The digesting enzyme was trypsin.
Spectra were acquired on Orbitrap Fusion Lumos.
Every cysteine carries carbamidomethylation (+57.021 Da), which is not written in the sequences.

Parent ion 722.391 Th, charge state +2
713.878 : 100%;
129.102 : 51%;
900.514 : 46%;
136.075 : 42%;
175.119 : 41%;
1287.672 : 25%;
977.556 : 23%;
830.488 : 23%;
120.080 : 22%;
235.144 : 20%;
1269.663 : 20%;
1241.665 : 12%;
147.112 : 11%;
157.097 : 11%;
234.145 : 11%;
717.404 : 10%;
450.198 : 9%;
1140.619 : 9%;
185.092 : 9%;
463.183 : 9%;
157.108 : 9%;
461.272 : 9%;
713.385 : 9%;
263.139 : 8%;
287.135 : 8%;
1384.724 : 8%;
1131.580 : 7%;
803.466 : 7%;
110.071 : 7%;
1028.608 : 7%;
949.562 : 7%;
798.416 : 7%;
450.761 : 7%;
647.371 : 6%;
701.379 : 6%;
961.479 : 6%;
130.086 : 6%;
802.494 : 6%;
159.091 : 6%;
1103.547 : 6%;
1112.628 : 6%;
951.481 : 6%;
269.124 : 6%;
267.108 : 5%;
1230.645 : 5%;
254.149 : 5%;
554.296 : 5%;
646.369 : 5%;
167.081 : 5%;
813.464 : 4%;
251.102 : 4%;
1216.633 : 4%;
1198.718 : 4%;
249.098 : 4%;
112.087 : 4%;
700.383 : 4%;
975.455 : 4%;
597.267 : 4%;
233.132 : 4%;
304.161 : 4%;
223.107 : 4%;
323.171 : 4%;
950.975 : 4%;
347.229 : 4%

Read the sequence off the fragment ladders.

Precursor at m/z 722.391 and 2+, hence neutral mass 1442.767 Da.

y series, C-terminal residue first, counted from water plus a proton (19.018):
y1 175.119: +156.101 = R
y2 304.161: +129.042 = E
y ion 798.416: +494.255 = an unread stretch
y ion 961.479: +163.063 = Y
y ion 1131.580: +170.101 = a gap that fits A + V, or G + L/I (order open)
y ion 1230.645: +99.065 = V
y ion 1287.672: +57.027 = G
Last y ion to MH+: 156.10 = R

Reading the b ions from the N-terminus, with a proton (1.007) as the start:
b ion 646.369: +645.362 = an unread stretch
b ion 717.404: +71.035 = A
b ion 830.488: +113.084 = L/I
b ion 977.556: +147.068 = F
b ion 1140.619: +163.063 = Y
b ion 1269.663: +129.044 = E
Subtract the last b ion from the whole peptide (MH+, less water): 156.10 = R

Sequence with mass gaps: RGV<gap 170.101>YALFYER. L stands for leucine or isoleucine, which have the same mass.

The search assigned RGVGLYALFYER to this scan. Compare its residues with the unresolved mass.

GL accounts for the 170.101 gap (calc. 170.106).
Whole peptide: calculated 1442.767 Da, measured 1442.767.

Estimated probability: 99%
Annotation: 713.88: precursor-NH3 2+, 129.10: int. GV-CO, 136.08: immonium Y, 175.12: y(1), 1287.67: y(11), 977.56: b(9), 830.49: b(8), 120.08: immonium F, 1269.66: b(11), 1241.67: a(11), 157.10: int. GV, 717.40: b(7), 450.20: y(3)-NH3, 1140.62: b(10), 157.11: y(1)-H2O, 461.27: int. LYAL, 713.39: precursor-H2O 2+, 287.14: y(2)-NH3, 1131.58: y(9), 949.56: a(9), 798.42: y(6), 961.48: y(7), 802.49: a(8), 1112.63: a(10), 1230.65: y(10), 646.37: b(6), 813.46: b(8)-NH3, 112.09: immonium R-NH3, 700.38: b(7)-NH3, 597.27: y(4)-NH3, 304.16: y(2)